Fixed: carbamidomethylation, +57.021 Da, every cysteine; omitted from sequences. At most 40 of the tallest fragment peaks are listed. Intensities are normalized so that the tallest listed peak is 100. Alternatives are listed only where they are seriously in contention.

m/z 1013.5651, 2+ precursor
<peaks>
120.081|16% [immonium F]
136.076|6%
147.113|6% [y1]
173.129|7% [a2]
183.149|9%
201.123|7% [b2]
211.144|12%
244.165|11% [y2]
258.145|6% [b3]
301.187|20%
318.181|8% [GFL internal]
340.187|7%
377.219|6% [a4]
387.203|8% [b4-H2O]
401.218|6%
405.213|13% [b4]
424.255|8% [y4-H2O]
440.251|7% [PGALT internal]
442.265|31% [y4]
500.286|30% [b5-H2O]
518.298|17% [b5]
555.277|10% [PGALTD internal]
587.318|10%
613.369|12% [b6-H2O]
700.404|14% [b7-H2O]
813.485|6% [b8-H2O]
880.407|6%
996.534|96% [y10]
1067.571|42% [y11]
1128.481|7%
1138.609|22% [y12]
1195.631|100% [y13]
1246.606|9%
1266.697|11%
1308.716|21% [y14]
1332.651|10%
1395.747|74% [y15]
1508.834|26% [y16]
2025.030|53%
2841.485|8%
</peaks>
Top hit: TVGFLISLGAAPGALTDPTPK - 0.99
PTMs: none; Calculated mass: 2025.1146 Da; Error: +0.5 ppm; Cleavages seen: 13 of 20; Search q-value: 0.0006; Observed mass: 2025.116 Da; Order not shown by the fragments: T1-V2, P12-D17, P18-T19

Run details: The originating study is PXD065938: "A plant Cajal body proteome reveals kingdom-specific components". The sample originates from Nicotiana benthamiana. Conditions of this sample: material: leaf nuclear fractions and isolated Cajal bodies; extract: fluorescence-activated sorted nuclei and particles, crosslink reversed; method: label-free, Orbitrap Exploris 480, top20 HCD; pooled peak list. Digestion was done with trypsin. Fragments with a clear isotope pattern were recalculated as singly charged ions.